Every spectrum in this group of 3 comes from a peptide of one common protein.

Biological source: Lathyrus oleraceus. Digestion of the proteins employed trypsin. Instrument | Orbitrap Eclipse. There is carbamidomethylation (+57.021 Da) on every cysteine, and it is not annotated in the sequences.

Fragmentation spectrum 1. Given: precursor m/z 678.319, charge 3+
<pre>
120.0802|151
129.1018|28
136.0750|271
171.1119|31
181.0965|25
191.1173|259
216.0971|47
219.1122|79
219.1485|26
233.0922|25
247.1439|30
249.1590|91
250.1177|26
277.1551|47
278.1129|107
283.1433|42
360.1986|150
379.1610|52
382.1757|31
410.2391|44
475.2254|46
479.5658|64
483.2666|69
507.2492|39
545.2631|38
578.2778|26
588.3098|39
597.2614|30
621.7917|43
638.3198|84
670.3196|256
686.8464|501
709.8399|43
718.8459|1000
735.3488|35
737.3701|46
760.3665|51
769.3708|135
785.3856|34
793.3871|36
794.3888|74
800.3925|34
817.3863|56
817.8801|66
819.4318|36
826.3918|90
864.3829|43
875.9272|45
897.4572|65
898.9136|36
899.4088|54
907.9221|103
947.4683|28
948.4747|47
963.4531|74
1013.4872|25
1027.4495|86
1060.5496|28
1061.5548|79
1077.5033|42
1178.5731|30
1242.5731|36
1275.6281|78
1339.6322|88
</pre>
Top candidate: AFYNTPPSKYEM[Oxidation]IDQGR
Match confidence: 99%
Ion assignments: 120.0802 is imm(F) | 136.0750 is imm(Y) | 191.1173 is a2 | 216.0971 is NT internal | 219.1122 is b2 | 250.1177 is YN-CO internal | 278.1129 is YN internal | 360.1986 is y3 | 379.1610 is YNT internal | 382.1757 is b3 | 410.2391 is PPSK internal | 475.2254 is y4 | 578.2778 is y9^2 | 588.3098 is y5 | 597.2614 is b5 | 621.7917 is y10^2 | 638.3198 is y11-CH4SO^2 | 670.3196 is y11^2 | 686.8464 is y12-CH4SO^2 | 709.8399 is y12-H2O^2 | 718.8459 is y12^2 | 735.3488 is y6 | 737.3701 is y13-CH4SO^2 | 760.3665 is y13-H2O^2 | 769.3708 is y13^2 | 794.3888 is y14-CH4SO^2 | 800.3925 is y7-CH4SO | 817.3863 is y14-H2O^2 | 817.8801 is y14-NH3^2 | 826.3918 is y14^2 | 864.3829 is y7 | 875.9272 is y15-CH4SO^2 | 898.9136 is y15-H2O^2 | 899.4088 is y15-NH3^2 | 907.9221 is y15^2 | 963.4531 is y8-CH4SO | 1027.4495 is y8 | 1178.5731 is y10-CH4SO | 1242.5731 is y10 | 1275.6281 is y11-CH4SO | 1339.6322 is y11

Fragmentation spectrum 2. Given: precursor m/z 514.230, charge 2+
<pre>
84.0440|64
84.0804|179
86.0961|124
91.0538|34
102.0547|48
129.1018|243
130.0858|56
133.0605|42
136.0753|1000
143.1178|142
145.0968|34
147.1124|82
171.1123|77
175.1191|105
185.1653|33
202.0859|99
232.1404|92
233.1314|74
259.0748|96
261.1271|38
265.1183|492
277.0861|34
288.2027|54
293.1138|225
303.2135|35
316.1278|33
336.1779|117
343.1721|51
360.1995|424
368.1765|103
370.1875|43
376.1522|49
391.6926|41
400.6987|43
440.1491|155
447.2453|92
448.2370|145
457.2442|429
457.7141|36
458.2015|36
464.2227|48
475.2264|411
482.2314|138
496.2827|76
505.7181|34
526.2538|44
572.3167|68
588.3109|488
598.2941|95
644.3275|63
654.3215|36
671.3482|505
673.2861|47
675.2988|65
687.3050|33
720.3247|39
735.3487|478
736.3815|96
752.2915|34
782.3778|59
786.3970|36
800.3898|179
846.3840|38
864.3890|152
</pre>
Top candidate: YEM[Oxidation]IDQGR
Match confidence: 99%
Ion assignments: 84.0440 is imm(E-H2O) | 86.0961 is imm(L/I) | 102.0547 is imm(E) | 136.0753 is imm(Y) | 175.1191 is y1 | 232.1404 is y2 | 233.1314 is M[Oxidation]I-CO internal | 259.0748 is EM[Oxidation]-H2O internal | 261.1271 is M[Oxidation]I internal | 265.1183 is a2 | 277.0861 is EM[Oxidation] internal | 293.1138 is b2 | 336.1779 is y6-CH4SO^2 | 343.1721 is y3-NH3 | 360.1995 is y3 | 368.1765 is y6^2 | 376.1522 is b3-CH4SO | 440.1491 is b3 | 458.2015 is y4-NH3 | 475.2264 is y4 | 482.2314 is p-CH4SO^2 | 505.7181 is p-NH3^2 | 588.3109 is y5 | 671.3482 is y6-CH4SO | 735.3487 is y6 | 800.3898 is y7-CH4SO | 846.3840 is y7-H2O | 864.3890 is y7

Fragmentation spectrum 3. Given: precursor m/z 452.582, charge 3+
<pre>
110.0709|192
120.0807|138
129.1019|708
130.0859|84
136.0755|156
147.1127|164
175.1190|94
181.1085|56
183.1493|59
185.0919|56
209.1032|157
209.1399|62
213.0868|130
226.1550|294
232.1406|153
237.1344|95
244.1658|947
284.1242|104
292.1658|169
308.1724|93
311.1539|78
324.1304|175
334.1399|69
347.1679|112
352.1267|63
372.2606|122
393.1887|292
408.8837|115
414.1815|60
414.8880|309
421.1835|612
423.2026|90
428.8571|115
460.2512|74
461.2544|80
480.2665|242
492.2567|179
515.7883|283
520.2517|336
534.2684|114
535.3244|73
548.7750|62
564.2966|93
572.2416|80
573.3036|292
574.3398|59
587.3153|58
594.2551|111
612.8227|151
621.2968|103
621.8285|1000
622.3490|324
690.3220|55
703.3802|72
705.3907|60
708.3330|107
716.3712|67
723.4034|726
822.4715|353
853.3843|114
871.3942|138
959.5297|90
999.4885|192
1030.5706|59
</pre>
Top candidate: LPDAHVTSYKPK
Match confidence: 99%
Ion assignments: 110.0709 is imm(H) | 129.1019 is y1-H2O | 130.0859 is y1-NH3 | 136.0755 is imm(Y) | 147.1127 is y1 | 181.1085 is AH-CO internal | 183.1493 is a2 | 185.0919 is PD-CO internal | 209.1032 is AH internal | 209.1399 is HV-CO internal | 213.0868 is PD internal | 226.1550 is y2-H2O | 237.1344 is HV internal | 244.1658 is y2 | 284.1242 is PDA internal | 292.1658 is YK internal | 308.1724 is AHV internal | 324.1304 is DAH internal | 372.2606 is y3 | 414.8880 is y11^3 | 421.1835 is PDAH internal | 480.2665 is y8^2 | 515.7883 is y9^2 | 520.2517 is PDAHV internal | 534.2684 is b5 | 535.3244 is y4 | 564.2966 is y10-H2O^2 | 573.3036 is y10^2 | 612.8227 is y11-H2O^2 | 621.2968 is PDAHVT internal | 621.8285 is y11^2 | 705.3907 is y6-H2O | 716.3712 is b7-H2O | 723.4034 is y6 | 822.4715 is y7 | 959.5297 is y8 | 1030.5706 is y9

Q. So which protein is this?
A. Photosynthetic NDH subunit of subcomplex B 2, chloroplastic (KIW84_032995, A0A9D4XZ08, Pisum sativum).

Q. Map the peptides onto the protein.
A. LPDAHVTSYKPK (67-78), AFYNTPPSKYEMIDQGR (276-292), YEMIDQGR (285-292).

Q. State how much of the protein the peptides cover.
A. Coverage = 29/355 residues = 8%.